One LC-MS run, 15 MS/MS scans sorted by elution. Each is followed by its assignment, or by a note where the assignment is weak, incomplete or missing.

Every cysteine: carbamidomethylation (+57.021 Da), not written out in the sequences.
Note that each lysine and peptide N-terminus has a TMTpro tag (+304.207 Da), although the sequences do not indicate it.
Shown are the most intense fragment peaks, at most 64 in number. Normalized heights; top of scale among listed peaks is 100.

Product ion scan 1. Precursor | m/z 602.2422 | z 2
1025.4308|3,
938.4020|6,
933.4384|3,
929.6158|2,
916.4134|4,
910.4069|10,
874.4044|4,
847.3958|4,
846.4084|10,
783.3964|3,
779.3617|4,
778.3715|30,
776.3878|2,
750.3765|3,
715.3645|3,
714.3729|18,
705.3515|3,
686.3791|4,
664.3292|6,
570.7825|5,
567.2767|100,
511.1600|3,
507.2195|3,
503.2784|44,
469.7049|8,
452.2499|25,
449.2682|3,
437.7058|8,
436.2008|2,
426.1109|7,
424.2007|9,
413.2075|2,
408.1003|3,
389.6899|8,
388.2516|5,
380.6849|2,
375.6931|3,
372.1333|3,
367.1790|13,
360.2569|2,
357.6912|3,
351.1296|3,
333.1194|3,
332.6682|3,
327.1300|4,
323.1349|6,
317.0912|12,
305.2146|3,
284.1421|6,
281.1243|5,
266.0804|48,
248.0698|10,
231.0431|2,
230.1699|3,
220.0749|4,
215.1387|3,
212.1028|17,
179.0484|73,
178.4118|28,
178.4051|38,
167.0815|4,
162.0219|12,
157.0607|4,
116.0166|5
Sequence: M[Oxidation]DPNCSC 0.99
Precursor error: +0.6 ppm
Cleavages seen: 6 of 6
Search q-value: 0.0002
Order not fixed by the main ion series: none
Peak labels: y1 (179.0484), int. PN (212.1028), y2-H2O (248.0698), y2 (266.0804), whole tag (305.2146), int. DPN (327.1300), int. PNC (372.1333), y3-H2O (408.1003), y3 (426.1109), b1 (452.2499), b2-CH4SO (503.2784), b2 (567.2767), b3 (664.3292), b4-CH4SO (714.3729), a4 (750.3765), b4 (778.3715), b5-CH4SO (874.4044), a5 (910.4069), b5 (938.4020), b6 (1025.4308)

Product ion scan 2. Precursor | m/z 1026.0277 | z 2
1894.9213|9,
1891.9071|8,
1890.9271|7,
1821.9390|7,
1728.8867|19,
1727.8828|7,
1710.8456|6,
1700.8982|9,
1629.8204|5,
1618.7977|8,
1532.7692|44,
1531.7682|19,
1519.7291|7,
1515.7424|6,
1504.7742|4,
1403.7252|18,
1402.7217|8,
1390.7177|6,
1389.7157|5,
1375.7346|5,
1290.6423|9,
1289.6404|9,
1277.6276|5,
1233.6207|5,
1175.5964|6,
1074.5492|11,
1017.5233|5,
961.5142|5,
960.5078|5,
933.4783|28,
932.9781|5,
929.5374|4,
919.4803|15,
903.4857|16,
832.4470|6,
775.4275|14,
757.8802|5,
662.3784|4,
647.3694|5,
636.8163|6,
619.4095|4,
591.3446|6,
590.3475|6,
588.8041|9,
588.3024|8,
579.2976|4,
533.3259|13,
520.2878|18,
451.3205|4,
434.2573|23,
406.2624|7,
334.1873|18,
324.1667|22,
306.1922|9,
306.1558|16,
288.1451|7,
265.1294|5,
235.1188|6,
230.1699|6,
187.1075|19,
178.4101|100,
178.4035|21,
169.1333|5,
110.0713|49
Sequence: EVGGQGAGNTGGLEPVHPA 0.99
Precursor error: +0.2 ppm
Cleavages seen: 15 of 18
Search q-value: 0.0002
Order not fixed by the main ion series: P15-V16, P18-A19
Peak labels: immonium H (110.0713), y2 (187.1075), y3-H2O (306.1558), y3 (324.1667), int. PVH (334.1873), a1 (406.2624), b1 (434.2573), y5 (520.2878), b2 (533.3259), b3 (590.3475), b4 (647.3694), b5 (775.4275), b6 (832.4470), b7 (903.4857), b17++ (932.9781), b8 (960.5078), b8 isotope (961.5142), parent-NH3++ (1017.5233), b9 (1074.5492), b10 (1175.5964), b12 (1289.6404), b12 isotope (1290.6423), b13 (1402.7217), b14 (1531.7682), b16 (1727.8828)

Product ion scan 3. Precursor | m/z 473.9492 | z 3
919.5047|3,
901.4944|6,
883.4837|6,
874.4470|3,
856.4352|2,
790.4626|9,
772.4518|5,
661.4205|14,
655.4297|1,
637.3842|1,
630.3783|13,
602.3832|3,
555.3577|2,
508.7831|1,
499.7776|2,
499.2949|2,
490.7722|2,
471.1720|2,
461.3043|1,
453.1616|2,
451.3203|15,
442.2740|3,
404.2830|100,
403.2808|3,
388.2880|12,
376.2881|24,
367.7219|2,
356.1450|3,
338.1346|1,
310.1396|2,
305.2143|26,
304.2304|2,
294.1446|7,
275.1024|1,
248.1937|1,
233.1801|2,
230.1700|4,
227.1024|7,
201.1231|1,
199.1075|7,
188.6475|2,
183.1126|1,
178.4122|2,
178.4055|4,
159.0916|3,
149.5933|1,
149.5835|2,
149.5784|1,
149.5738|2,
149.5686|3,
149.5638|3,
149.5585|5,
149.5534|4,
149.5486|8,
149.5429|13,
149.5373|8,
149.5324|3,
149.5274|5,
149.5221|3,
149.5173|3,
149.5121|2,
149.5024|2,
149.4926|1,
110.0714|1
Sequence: VPEED[Dehydrated]LK 0.80
Peak labels: int. PE-CO (199.1075), int. PE (227.1024), whole tag (305.2143), int. PEE-H2O (338.1346), int. PEE (356.1450), a1 (376.2881), b1 (404.2830), y1 (451.3203), int. PEED[Dehydrated] (453.1616), y6-H2O++ (499.7776), y6++ (508.7831), a3 (602.3832), b3 (630.3783), y3 (661.4205), y4-H2O (772.4518), y4 (790.4626), b5 (856.4352), y5-H2O (901.4944), y5 (919.5047)

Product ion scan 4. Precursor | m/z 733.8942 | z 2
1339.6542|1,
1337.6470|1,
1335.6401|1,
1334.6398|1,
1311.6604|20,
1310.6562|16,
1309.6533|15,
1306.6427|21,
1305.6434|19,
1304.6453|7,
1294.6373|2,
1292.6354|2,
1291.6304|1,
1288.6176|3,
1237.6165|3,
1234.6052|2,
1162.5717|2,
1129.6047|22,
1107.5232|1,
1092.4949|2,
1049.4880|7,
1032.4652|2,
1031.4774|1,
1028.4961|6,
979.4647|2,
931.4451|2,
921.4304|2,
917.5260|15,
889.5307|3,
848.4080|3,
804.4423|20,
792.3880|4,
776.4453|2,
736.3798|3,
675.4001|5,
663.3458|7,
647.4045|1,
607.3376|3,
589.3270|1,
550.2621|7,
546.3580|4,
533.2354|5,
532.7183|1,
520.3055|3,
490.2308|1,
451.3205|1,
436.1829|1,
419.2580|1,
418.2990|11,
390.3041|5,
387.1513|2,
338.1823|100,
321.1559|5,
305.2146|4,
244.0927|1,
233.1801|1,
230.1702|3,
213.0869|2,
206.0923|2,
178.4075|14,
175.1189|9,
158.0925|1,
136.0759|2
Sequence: IQEEIPDYR 0.99
Precursor error: +0.1 ppm
Cleavages seen: 7 of 8
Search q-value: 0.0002
Order not fixed by the main ion series: P6-D7
Peak labels: immonium Y (136.0759), y1-NH3 (158.0925), y1 (175.1189), int. PD (213.0869), whole tag (305.2146), y2-NH3 (321.1559), y2 (338.1823), int. QEE (387.1513), a1 (390.3041), b1 (418.2990), y3-NH3 (436.1829), y4-NH3 (533.2354), b2 (546.3580), y4 (550.2621), a3 (647.4045), y5 (663.3458), b3 (675.4001), a4 (776.4453), y6 (792.3880), b4 (804.4423), a5 (889.5307), b5 (917.5260), y7 (921.4304), y8-H2O (1031.4774), y8-NH3 (1032.4652), y8 (1049.4880), b7 (1129.6047)

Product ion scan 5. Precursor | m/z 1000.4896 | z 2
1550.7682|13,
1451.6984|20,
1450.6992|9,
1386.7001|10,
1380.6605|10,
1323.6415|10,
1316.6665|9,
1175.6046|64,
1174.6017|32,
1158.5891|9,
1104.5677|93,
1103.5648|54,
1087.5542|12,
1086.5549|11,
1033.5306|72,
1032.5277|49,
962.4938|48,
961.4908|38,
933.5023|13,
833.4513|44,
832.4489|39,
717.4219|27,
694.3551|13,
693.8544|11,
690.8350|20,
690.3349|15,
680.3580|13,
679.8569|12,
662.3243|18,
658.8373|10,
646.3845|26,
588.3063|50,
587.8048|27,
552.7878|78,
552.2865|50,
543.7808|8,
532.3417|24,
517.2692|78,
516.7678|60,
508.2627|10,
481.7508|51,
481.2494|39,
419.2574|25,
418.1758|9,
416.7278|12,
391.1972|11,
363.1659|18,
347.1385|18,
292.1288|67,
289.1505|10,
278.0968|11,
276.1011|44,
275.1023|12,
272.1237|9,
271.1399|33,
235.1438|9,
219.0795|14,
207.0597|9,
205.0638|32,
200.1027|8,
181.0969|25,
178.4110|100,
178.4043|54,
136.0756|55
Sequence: NINADEAAAM[Oxidation]GAVYQAA 0.99
Precursor error: +0.3 ppm
Cleavages seen: 10 of 16
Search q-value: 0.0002
Order not fixed by the main ion series: M10-Y14, Q15-A17
Peak labels: immonium Y (136.0756), y3-H2O (271.1399), y3-NH3 (272.1237), int. AM[Oxidation]G (276.1011), y3 (289.1505), int. AAM[Oxidation]G (347.1385), int. YQA (363.1659), int. VYQ (391.1972), b1 (419.2574), b2 (532.3417), b3 (646.3845), b4 (717.4219), b5 (832.4489), a6 (933.5023), b6 (961.4908), b7 (1032.5277), b8 (1103.5648), b9 (1174.6017)

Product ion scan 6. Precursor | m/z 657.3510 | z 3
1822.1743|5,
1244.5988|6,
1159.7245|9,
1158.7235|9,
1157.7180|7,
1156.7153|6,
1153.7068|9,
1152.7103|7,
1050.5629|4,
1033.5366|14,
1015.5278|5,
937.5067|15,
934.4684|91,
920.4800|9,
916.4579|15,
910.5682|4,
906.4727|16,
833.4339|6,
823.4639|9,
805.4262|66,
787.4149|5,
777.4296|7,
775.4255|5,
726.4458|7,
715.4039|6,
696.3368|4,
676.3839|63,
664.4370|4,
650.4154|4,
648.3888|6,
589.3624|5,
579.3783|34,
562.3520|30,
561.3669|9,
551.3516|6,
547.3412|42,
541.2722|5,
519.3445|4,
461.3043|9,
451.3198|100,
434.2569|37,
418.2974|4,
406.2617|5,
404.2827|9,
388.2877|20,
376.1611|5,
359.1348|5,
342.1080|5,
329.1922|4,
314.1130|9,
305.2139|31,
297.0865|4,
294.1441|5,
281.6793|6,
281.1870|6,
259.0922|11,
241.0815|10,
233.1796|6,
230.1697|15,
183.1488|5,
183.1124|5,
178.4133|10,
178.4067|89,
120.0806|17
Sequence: ELEEEVNN[Ammonia-loss]FQK 0.45; ELEEEVN[Ammonia-loss]NFQK 0.30
These differ only in where the modification sits.
Peak labels under the best match: immonium F (120.0806), int. EE-H2O (241.0815), int. EE (259.0922), y2-NH3++ (281.6793), whole tag (305.2139), int. NN[Ammonia-loss]F (359.1348), a1 (406.2617), b1 (434.2569), y1 (451.3198), a2 (519.3445), b2 (547.3412), y2-H2O (561.3669), y2-NH3 (562.3520), y2 (579.3783), a3 (648.3888), b3 (676.3839), y3 (726.4458), a4 (777.4296), b4-H2O (787.4149), b4 (805.4262), y4 (823.4639), a5 (906.4727), b5-H2O (916.4579), y5-NH3 (920.4800), b5 (934.4684), y5 (937.5067), b6-H2O (1015.5278), b6 (1033.5366), b8 (1244.5988)

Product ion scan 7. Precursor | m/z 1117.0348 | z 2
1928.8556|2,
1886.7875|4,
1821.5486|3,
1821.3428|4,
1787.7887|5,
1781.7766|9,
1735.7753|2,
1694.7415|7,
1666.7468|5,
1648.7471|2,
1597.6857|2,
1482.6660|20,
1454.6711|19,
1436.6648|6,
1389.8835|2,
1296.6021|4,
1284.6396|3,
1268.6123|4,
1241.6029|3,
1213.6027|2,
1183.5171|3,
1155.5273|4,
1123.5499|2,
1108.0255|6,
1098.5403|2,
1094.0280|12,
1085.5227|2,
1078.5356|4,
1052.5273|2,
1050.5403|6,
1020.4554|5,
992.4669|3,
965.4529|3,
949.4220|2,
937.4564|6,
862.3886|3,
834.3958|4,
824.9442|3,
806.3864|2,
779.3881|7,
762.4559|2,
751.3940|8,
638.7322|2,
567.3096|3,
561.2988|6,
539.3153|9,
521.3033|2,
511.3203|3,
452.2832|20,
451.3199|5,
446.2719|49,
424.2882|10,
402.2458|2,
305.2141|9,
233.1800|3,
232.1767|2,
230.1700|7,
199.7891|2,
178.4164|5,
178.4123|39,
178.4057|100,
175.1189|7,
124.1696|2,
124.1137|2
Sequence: FSPDGELYASGS[Formyl]EDGTLR 0.50; FSPDGELYAS[Formyl]GSEDGTLR 0.40
These differ only in where the modification sits.
Peak labels under the best match: y1 (175.1189), whole tag (305.2141), a1 (424.2882), y4 (446.2719), b1 (452.2832), a2 (511.3203), b2-H2O (521.3033), b2 (539.3153), y5 (561.2988), b4 (751.3940), y8 (862.3886), b6 (937.4564), y9 (949.4220), y10 (1020.4554), b7 (1050.5403), parent-H2O++ (1108.0255), y11 (1183.5171), b8 (1213.6027), b9 (1284.6396), y12 (1296.6021), y14 (1482.6660), y15 (1597.6857), y16 (1694.7415), y17 (1781.7766), b14 (1787.7887)

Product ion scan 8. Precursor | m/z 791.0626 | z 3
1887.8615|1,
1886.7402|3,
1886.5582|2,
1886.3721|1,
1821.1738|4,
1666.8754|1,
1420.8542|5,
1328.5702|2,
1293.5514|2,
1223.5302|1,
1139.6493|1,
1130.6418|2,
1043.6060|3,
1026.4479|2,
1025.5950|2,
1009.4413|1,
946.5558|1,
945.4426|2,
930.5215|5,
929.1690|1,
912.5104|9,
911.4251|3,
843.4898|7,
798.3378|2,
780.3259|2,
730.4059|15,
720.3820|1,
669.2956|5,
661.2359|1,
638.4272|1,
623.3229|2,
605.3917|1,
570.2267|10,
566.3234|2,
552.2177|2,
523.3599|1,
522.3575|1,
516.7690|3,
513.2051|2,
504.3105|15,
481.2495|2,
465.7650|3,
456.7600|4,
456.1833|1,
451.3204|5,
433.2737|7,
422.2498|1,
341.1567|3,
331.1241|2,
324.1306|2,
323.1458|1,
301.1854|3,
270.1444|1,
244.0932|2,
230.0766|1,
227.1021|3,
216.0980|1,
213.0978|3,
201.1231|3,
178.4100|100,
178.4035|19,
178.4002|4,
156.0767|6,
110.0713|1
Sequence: QAPELSLSSQDLEVGGN[Deamidated]QGH 0.99
Precursor error: +1.5 ppm
Cleavages seen: 17 of 19
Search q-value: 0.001
Order not fixed by the main ion series: P3-E4, S9-Q10
Peak labels: immonium H (110.0713), y1 (156.0767), y2 (213.0978), int. GGN[Deamidated] (230.0766), y3-H2O (323.1458), y3-NH3 (324.1306), int. SQD (331.1241), y3 (341.1567), b1 (433.2737), y4 (456.1833), b2 (504.3105), y5 (513.2051), y6 (570.2267), y7 (669.2956), b4 (730.4059), y8-H2O (780.3259), y8 (798.3378), b5 (843.4898), y9 (911.4251), b6-H2O (912.5104), b6 (930.5215), b7-H2O (1025.5950), y10 (1026.4479), b7 (1043.6060), b8 (1130.6418), y12-H2O (1223.5302), y13 (1328.5702)

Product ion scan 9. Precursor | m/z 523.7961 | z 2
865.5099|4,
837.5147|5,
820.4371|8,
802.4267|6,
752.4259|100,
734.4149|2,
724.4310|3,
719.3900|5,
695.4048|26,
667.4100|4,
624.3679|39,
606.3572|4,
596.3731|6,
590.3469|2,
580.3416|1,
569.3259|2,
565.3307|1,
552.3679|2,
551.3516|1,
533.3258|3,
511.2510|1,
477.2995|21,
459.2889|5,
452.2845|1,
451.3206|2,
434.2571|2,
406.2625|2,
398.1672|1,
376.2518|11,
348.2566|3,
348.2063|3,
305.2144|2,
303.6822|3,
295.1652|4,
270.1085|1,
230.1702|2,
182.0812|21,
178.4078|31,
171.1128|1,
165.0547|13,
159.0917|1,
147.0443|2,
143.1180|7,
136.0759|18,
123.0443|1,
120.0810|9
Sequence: ATFAGLY 0.99
Precursor error: +0.7 ppm
Cleavages seen: 6 of 6
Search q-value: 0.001
Order not fixed by the main ion series: none
Peak labels: immonium F (120.0810), immonium Y (136.0759), int. GL-CO (143.1180), int. GL (171.1128), y1 (182.0812), y2 (295.1652), whole tag (305.2144), a1 (348.2566), b1 (376.2518), b2-H2O (459.2889), b2 (477.2995), a3 (596.3731), b3-H2O (606.3572), b3 (624.3679), a4 (667.4100), b4 (695.4048), a5 (724.4310), b5-H2O (734.4149), b5 (752.4259), a6 (837.5147), b6 (865.5099)

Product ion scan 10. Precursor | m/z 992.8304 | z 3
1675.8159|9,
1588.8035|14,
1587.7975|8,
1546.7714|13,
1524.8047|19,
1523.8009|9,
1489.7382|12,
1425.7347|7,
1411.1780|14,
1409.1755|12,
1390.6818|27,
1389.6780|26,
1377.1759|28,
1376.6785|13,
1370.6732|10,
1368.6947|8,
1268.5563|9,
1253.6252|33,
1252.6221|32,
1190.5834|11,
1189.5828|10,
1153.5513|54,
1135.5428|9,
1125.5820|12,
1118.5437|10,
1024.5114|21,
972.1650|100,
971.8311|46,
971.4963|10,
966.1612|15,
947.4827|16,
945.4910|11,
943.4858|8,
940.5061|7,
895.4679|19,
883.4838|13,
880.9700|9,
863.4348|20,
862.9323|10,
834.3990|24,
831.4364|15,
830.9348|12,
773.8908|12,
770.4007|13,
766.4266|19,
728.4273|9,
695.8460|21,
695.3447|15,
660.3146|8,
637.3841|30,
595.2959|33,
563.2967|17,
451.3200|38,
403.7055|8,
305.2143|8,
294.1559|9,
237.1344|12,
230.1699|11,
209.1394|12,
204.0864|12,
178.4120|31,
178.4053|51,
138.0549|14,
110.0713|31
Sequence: M[Oxidation]EN[Ammonia-loss]GVLGNALEGVHVEEEEGEK 0.70
Peak labels: immonium H (110.0713), int. GVH (294.1559), whole tag (305.2143), y1 (451.3200), y3 (637.3841), y9++ (695.3447), y9++ isotope (695.8460), y4 (766.4266), b5-CH4SO (770.4007), b5 (834.3990), b14++ (862.9323), b14++ isotope (863.4348), b6-CH4SO (883.4838), y5 (895.4679), b7-CH4SO (940.5061), b6 (947.4827), parent-CH4SO+++ (971.4963), y6 (1024.5114), b8 (1118.5437), b9-CH4SO (1125.5820), y7-H2O (1135.5428), y7 (1153.5513), b9 (1189.5828), b9 isotope (1190.5834), y8 (1252.6221), y8 isotope (1253.6252), y9 (1389.6780), y9 isotope (1390.6818), b13-CH4SO (1523.8009), b13 (1587.7975), b13 isotope (1588.8035)

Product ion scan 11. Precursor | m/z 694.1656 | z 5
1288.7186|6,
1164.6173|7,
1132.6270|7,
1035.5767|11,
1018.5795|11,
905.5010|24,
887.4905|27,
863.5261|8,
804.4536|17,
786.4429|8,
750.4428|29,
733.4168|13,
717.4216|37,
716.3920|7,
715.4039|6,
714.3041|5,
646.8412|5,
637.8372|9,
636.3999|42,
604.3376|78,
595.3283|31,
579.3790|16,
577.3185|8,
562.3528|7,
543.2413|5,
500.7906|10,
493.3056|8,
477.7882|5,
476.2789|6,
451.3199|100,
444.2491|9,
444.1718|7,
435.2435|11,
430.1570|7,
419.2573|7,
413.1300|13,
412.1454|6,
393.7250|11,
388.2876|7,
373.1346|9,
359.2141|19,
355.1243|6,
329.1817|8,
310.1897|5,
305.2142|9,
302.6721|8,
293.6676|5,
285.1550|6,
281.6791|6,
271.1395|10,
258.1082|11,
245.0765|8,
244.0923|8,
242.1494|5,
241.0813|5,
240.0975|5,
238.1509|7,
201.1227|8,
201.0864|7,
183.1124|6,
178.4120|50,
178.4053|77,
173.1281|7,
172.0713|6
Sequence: NGQLSTINGVAEQDELSLQEGDLNGQK as its M+1 isotope 0.99
Cleavages seen: 17 of 26
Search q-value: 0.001
Order not fixed by the main ion series: G9-V10, A11-L18, G21-D22
Peak labels: int. NG (172.0713), int. LS-CO (173.1281), int. LS-H2O (183.1124), int. AE (201.0864), int. LS (201.1227), int. EQ-H2O (240.0975), int. QL (242.1494), int. QD (244.0923), int. DE (245.0765), int. EQ (258.1082), int. NGV (271.1395), y2-NH3++ (281.6791), int. ING (285.1550), whole tag (305.2142), y3-NH3++ (310.1897), int. QLS (329.1817), int. EQD-H2O (355.1243), int. EQD (373.1346), b1 (419.2573), int. QEGD (430.1570), int. AEQD (444.1718), y1 (451.3199), b2 (476.2789), y2-NH3 (562.3528), y2 (579.3790), b3 (604.3376), y3 (636.3999), y9-H2O++ (637.8372), y9++ (646.8412), b4 (717.4216), y4-NH3 (733.4168), y4 (750.4428), b5-H2O (786.4429), b5 (804.4536), y5 (863.5261), b6-H2O (887.4905), b6 (905.5010), b7 (1018.5795), y7 (1035.5767), b8 (1132.6270), y8 (1164.6173), b10 (1288.7186)

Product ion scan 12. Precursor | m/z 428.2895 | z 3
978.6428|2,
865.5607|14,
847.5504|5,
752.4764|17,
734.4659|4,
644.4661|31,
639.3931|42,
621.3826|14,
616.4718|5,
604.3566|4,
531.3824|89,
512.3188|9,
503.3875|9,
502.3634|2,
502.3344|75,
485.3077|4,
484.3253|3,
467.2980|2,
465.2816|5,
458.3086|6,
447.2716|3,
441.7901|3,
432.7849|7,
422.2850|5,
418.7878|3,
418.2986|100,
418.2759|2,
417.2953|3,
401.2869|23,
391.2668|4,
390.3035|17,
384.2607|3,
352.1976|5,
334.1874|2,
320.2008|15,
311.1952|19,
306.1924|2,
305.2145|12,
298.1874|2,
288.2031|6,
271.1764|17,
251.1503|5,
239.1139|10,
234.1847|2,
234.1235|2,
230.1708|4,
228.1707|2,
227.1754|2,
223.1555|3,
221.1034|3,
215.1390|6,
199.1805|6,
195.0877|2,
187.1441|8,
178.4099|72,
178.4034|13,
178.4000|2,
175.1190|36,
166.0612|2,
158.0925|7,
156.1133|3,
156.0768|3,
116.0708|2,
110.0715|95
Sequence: LLLHTLLR 0.99
Precursor error: +0.7 ppm
Cleavages seen: 7 of 7
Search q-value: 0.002
Order not fixed by the main ion series: none
Peak labels: immonium H (110.0715), y1-NH3 (158.0925), y1 (175.1190), int. TL-CO (187.1441), int. LL-CO (199.1805), int. TL (215.1390), int. HT-H2O (221.1034), int. LH-CO (223.1555), int. LL (227.1754), int. HT (239.1139), int. LH (251.1503), y2-NH3 (271.1764), y2 (288.2031), whole tag (305.2145), y5-H2O++ (311.1952), y5++ (320.2008), int. LHT-H2O (334.1874), int. LHT (352.1976), y3-NH3 (384.2607), a1 (390.3035), b4++ (391.2668), y3 (401.2869), b1 (418.2986), parent-H2O+++ (422.2850), b5-H2O++ (432.7849), b5++ (441.7901), int. LLHT (465.2816), y4-H2O (484.3253), y4-NH3 (485.3077), y4 (502.3344), a2 (503.3875), b2 (531.3824), a3 (616.4718), y5-H2O (621.3826), y5 (639.3931), b3 (644.4661), y6-H2O (734.4659), y6 (752.4764), y7-H2O (847.5504), y7 (865.5607)

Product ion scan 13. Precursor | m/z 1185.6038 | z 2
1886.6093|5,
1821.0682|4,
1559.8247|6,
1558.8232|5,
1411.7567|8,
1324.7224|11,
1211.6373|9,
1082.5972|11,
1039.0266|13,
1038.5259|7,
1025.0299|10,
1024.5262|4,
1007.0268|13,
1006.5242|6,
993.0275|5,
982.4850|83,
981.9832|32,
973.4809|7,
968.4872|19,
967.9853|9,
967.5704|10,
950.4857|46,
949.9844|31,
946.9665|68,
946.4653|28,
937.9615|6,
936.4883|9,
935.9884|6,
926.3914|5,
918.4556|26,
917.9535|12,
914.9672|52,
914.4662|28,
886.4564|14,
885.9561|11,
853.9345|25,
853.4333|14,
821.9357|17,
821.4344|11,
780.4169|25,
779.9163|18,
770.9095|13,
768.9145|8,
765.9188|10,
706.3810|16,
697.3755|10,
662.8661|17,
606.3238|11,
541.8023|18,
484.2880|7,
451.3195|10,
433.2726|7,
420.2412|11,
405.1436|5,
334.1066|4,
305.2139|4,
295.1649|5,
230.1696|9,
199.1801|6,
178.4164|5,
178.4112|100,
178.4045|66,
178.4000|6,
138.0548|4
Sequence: DKDDELSFM[Oxidation]EGAIIY 0.99
Precursor error: -1.2 ppm
Cleavages seen: 12 of 14
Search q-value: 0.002
Order not fixed by the main ion series: K2-D3, I14-Y15
Peak labels: y2 (295.1649), whole tag (305.2139), int. M[Oxidation]EG (334.1066), int. M[Oxidation]EGA (405.1436), b1 (420.2412), b7-H2O++ (697.3755), b7++ (706.3810), b8-H2O++ (770.9095), b8++ (779.9163), b8++ isotope (780.4169), b9++ (853.4333), b9++ isotope (853.9345), b10++ (917.9535), b11++ (946.4653), b3 (967.5704), b12++ (981.9832), y9-CH4SO (982.4850), b13++ (1038.5259), b13++ isotope (1039.0266), b4 (1082.5972), b5 (1211.6373), b6 (1324.7224), b7 (1411.7567), b8 (1558.8232), b8 isotope (1559.8247)

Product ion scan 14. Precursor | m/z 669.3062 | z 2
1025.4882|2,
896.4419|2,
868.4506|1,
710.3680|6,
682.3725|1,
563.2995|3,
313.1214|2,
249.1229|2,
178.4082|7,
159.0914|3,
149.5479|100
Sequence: EEFWEM[Oxidation]F 0.85
Precursor error: +0.6 ppm
Cleavages seen: 4 of 6
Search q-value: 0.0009
Order not fixed by the main ion series: E1-E2, M6-F7
Peak labels: immonium W (159.0914), y2-CH4SO (249.1229), y2 (313.1214), b2 (563.2995), a3 (682.3725), b3 (710.3680), a4 (868.4506), b4 (896.4419), b5 (1025.4882)

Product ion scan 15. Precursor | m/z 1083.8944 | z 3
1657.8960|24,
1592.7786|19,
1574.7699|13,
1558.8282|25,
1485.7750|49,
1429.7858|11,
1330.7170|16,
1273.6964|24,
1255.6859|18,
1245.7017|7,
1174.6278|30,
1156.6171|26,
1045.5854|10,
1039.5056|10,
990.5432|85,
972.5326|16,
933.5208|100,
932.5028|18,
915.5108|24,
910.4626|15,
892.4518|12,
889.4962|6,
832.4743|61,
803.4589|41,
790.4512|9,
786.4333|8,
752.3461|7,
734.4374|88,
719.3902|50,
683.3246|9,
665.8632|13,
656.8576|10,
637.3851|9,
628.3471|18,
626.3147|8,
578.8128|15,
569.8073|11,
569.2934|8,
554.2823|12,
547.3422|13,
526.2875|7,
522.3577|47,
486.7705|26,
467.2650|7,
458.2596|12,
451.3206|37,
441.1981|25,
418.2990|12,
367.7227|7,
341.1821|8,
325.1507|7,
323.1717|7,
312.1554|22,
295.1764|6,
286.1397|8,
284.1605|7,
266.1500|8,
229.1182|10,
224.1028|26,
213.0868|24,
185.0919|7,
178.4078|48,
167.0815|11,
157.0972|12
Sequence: LEGDLTGPSVGVEVPDVELECP[Oxidation]DAK 0.60; LEGDLTGPSVGVEVP[Oxidation]DVELECPDAK 0.10
These differ only in where the modification sits.
Peak labels under the best match: int. VG (157.0972), int. PS-H2O (167.0815), int. PS (185.0919), int. PD (213.0868), int. DL (229.1182), int. PSV-H2O (266.1500), int. PSV (284.1605), int. GDL (286.1397), int. VPD (312.1554), int. GPSV (341.1821), b1 (418.2990), int. EVPD (441.1981), y1 (451.3206), y2 (522.3577), b2 (547.3422), int. PDVEL (554.2823), int. PSVGVE (569.2934), y3 (637.3851), int. PDVELE (683.3246), b4 (719.3902), b5 (832.4743), y5-H2O (892.4518), y5 (910.4626), b6-H2O (915.5108), b6 (933.5208), b7-H2O (972.5326), b7 (990.5432), y6 (1039.5056), b9-H2O (1156.6171), b9 (1174.6278), a10 (1245.7017), b10-H2O (1255.6859), b10 (1273.6964), b11 (1330.7170), b12 (1429.7858), b13 (1558.8282), y11-H2O (1574.7699), y11 (1592.7786), b14 (1657.8960)

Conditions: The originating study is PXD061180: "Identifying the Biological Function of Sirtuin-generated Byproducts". Origin (species): Homo sapiens. Sample details: strain: HCT116; material: cell lysate; extract: soluble fraction after 48-58 °C heat gradient; multiplexed treatments: water control, O-acetyl-ADP-ribose, ADP-ribose, nicotinamide, NAD, AMP (1 mM each). Proteolytic enzyme: trypsin. Acquisition: HCD on Orbitrap Fusion Lumos.